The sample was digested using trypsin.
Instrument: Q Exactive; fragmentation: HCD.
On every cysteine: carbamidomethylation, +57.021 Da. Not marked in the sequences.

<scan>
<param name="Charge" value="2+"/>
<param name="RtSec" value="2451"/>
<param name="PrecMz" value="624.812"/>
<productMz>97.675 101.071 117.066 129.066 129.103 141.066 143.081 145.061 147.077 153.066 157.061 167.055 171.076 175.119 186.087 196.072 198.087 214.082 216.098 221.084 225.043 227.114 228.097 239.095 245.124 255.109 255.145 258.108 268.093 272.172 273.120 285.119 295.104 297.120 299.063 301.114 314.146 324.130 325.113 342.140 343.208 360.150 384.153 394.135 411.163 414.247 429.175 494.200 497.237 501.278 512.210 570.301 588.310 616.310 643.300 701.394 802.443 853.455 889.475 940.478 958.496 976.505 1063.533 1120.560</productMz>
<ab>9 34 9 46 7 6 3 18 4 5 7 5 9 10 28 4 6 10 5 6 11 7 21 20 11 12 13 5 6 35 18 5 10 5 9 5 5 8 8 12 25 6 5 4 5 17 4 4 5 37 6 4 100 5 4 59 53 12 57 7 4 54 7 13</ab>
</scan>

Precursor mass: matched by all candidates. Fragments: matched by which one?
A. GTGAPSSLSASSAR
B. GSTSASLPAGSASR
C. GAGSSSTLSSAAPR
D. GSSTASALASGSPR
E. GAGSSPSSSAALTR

C.

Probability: 99%
Ion assignments: 101.071 (a2), 117.066 (internal-GS-CO), 129.066 (b2), 143.081 (internal-AA), 145.061 (internal-GS), 175.119 (y1), 186.087 (b3), 198.087 (internal-AGS-H2O), 216.098 (internal-AGS), 245.124 (a4), 255.109 (b4-H2O), 255.145 (y2-NH3), 272.172 (y2), 273.120 (b4), 342.140 (b5-H2O), 343.208 (y3), 360.150 (b5), 414.247 (y4), 429.175 (b6-H2O), 501.278 (y5), 570.301 (y6-H2O), 588.310 (y6), 643.300 (b8-H2O), 701.394 (y7), 802.443 (y8), 889.475 (y9), 958.496 (y10-H2O), 976.505 (y10), 1063.533 (y11), 1120.560 (y12)